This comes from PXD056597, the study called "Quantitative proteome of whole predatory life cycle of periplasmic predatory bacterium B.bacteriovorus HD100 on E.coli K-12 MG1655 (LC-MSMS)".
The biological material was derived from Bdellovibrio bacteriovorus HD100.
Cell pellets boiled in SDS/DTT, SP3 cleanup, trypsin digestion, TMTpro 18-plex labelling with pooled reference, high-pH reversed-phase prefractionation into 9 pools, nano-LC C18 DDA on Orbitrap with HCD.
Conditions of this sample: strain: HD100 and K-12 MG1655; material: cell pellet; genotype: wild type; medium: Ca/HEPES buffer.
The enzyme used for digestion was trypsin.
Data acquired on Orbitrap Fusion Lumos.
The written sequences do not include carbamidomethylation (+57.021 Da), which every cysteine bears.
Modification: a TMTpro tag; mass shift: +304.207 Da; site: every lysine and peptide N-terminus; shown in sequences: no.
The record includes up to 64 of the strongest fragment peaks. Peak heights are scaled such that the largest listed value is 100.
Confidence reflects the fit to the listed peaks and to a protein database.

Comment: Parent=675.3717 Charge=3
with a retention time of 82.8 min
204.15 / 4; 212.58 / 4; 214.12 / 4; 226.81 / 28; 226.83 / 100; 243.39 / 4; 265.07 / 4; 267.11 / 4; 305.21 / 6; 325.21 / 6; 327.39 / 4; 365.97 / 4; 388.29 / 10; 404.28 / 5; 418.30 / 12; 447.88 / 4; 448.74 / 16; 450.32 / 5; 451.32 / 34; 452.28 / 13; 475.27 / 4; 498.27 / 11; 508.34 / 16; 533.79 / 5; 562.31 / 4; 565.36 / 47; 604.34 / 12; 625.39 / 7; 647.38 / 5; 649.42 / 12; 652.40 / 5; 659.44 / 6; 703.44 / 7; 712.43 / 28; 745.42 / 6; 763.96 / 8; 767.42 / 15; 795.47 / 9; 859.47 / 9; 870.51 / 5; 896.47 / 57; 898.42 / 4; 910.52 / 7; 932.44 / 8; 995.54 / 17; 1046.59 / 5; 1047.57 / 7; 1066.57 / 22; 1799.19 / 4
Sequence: FISDEVAVM[Oxidation]FGGK
Chance of being right: 99%
Backbone bonds with an ion: 11 of 12
Protein match: ABC-type dipeptide transport system, ATPase component (dppD, Q6MNM5)
Measured neutral mass: 2023.093 Da
Order taken from the database: F10-G11
Ion assignments:
204.15 / 4 [none]; 212.58 / 4 [none]; 214.12 / 4 [none]; 226.81 / 28 [none]; 226.83 / 100 [none]; 243.39 / 4 [none]; 265.07 / 4 [none]; 267.11 / 4 [none]; 305.21 / 6 [whole tag]; 325.21 / 6 [none]; 327.39 / 4 [none]; 365.97 / 4 [none]; 388.29 / 10 [none]; 404.28 / 5 [none]; 418.30 / 12 [none]; 447.88 / 4 [none]; 448.74 / 16 [none]; 450.32 / 5 [none]; 451.32 / 34 [y1]; 452.28 / 13 [b1]; 475.27 / 4 [none]; 498.27 / 11 [none]; 508.34 / 16 [y2]; 533.79 / 5 [none]; 562.31 / 4 [none]; 565.36 / 47 [b2]; 604.34 / 12 [none]; 625.39 / 7 [none]; 647.38 / 5 [none]; 649.42 / 12 [none]; 652.40 / 5 [b3]; 659.44 / 6 [none]; 703.44 / 7 [none]; 712.43 / 28 [y4]; 745.42 / 6 [none]; 763.96 / 8 [none]; 767.42 / 15 [b4]; 795.47 / 9 [y5-CH4SO]; 859.47 / 9 [y5]; 870.51 / 5 [none]; 896.47 / 57 [b5]; 898.42 / 4 [none]; 910.52 / 7 [none]; 932.44 / 8 [none]; 995.54 / 17 [b6]; 1046.59 / 5 [none]; 1047.57 / 7 [none]; 1066.57 / 22 [b7]; 1799.19 / 4 [none]